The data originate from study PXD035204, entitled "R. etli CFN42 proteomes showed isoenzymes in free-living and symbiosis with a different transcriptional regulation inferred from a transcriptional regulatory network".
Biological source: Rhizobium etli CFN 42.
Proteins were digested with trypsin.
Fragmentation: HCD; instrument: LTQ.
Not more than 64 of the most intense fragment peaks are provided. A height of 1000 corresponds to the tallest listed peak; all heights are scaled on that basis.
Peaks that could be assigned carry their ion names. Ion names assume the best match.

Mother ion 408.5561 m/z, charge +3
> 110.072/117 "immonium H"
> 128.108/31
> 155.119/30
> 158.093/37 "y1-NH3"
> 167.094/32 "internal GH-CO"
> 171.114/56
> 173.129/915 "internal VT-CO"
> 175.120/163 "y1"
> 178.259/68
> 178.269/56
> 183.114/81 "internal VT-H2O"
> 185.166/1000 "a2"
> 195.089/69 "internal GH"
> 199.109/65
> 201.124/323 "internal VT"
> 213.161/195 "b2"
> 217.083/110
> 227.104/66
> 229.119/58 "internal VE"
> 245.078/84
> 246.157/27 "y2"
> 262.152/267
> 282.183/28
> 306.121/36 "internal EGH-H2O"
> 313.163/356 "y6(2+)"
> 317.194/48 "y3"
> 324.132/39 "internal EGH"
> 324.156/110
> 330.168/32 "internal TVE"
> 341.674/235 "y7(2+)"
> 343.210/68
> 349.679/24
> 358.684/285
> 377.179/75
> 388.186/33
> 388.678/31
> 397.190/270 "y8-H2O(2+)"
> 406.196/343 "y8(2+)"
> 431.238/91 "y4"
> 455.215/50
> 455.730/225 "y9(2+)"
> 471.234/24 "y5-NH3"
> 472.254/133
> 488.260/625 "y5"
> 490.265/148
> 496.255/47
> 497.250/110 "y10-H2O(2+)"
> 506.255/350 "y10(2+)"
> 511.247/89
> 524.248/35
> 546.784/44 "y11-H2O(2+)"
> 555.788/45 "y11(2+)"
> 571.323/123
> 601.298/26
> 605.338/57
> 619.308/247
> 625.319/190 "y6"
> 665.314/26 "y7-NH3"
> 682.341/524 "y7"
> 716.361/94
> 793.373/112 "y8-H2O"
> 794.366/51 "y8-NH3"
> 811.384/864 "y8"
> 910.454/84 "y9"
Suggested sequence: LVTVEGHGNAAR (99%)
Elemental formula: C51H86N18O17 | Mass error: +3.8 ppm | Share of listed intensity explained: 75% | Organism: Rhizobium etli | Residues the ladder does not order: none